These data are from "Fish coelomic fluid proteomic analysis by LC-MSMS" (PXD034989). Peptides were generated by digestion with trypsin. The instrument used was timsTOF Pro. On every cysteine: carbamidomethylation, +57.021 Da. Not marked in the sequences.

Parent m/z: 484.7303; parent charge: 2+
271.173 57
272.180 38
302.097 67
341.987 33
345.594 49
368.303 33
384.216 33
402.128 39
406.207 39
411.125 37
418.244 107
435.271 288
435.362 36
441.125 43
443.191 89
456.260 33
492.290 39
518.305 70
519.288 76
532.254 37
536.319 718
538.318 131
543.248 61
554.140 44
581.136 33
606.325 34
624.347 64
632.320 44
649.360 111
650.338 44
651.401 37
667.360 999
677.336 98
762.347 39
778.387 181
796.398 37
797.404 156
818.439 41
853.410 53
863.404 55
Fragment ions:
667.360	y5
536.319	y4
435.271	y3
778.387	y6-H2O
418.244	y3-NH3
519.288	y4-NH3
518.305	y4-H2O
302.097	b3
271.173	y2-NH3
853.410	y7
650.338	y5-NH3
796.398	y6
Best candidate: DGEMTFLR
Posterior probability: 99%
Also possible: n/a
Modifications: none
Formula: C41H65N11O14S
Calculated mass: 967.4433 Da
Cleavages seen: 5 of 7
Measured neutral mass: 967.446 Da